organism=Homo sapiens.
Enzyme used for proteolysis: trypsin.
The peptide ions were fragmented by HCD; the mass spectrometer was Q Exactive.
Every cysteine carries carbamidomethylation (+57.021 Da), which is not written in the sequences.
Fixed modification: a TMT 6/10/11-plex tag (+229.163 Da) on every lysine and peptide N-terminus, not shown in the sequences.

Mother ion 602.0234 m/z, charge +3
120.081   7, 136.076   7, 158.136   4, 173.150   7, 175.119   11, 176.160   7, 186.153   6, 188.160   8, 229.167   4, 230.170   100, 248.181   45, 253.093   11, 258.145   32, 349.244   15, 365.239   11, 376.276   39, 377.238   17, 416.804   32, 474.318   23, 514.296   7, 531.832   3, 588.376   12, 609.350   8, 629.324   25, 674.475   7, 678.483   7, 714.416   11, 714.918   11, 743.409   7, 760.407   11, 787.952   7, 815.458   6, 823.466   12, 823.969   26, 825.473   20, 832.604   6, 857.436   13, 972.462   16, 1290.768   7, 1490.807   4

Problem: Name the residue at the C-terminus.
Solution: Residue: lysine (K).

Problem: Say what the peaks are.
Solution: 376.276: y1 | 832.604: y3 | 416.804: y3(2+) | 474.318: y4(2+) | 531.832: y5(2+) | 588.376: y6(2+) | 1290.768: y7 | 714.416: y8(2+) | 377.238: b1 | 514.296: b2 | 629.324: b3 | 857.436: b5 | 972.462: b6 | 349.244: a1 | 120.081: Imm-F | 230.170: whole tag | 714.918: y8(2+) 13C

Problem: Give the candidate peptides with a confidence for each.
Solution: FHDIDDVKK
Probability: 99%

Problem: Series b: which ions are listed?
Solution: b1, b2, b3, b5 and b6.

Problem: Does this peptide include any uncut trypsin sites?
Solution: The enzyme failed to cut after K8, giving a count of 1.

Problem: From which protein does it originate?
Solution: Inorganic pyrophosphatase 2, mitochondrial (PPA2, Q9H2U2), residues 217 to 225.

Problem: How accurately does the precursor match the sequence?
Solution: Calculated m/z 602.0239 implies an error of -0.9 ppm.